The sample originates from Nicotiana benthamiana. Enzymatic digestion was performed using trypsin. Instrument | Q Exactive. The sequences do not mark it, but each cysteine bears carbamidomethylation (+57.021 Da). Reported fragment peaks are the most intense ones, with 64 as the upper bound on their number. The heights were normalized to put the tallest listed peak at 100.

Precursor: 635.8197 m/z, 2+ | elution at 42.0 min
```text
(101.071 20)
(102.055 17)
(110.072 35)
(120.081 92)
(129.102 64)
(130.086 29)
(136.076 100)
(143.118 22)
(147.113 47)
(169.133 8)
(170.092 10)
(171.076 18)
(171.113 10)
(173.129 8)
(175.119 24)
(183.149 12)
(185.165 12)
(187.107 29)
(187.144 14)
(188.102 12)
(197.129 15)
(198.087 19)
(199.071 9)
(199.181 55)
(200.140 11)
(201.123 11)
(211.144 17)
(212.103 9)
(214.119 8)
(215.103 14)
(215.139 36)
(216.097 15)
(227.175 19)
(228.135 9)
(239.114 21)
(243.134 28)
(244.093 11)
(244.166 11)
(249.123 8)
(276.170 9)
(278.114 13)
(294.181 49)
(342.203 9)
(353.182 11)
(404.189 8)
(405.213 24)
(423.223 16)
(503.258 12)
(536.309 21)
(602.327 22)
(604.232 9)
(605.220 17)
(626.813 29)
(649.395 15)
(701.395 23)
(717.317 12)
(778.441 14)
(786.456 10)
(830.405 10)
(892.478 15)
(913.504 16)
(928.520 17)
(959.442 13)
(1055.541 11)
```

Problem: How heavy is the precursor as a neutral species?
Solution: 1269.625 Da, calculated as (m/z − 1.00728) × 2.

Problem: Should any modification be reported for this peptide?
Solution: No, none.

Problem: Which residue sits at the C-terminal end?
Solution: Residue: lysine (K).

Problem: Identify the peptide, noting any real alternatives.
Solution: QSYNELLEFK - very strong, 99%

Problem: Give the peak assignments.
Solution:
- imm. Y, 136.076
- imm. F, 120.081
- y1-H2O, 129.102
- internal LL-CO, 199.181
- y2, 294.181
- y1, 147.113
- internal EL-CO, 215.139
- y1-NH3, 130.086
- p-H2O++, 626.813
- internal EL, 243.134
- y3-H2O, 405.213
- y4, 536.309
- a1, 101.071
- internal LL, 227.175
- b2-H2O, 198.087
- imm. E, 102.055
- b5-NH3, 605.220
- y3, 423.223
- y7, 892.478
- y5, 649.395
- b2, 216.097
- y6, 778.441
- b8-H2O, 959.442
- internal YN, 278.114
- a2, 188.102
- b6-H2O, 717.317
- y8, 1055.541
- internal NE, 244.093
- b7-H2O, 830.405
- b5-H2O, 604.232
- b2-NH3, 199.071
- y2-H2O, 276.170

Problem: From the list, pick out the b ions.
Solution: b2.

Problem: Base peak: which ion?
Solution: m/z 136.076 is assigned as imm. Y, that is, the immonium ion of tyrosine.

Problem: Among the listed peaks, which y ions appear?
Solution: y1, y2, y3, y4, y5, y6, y7 and y8.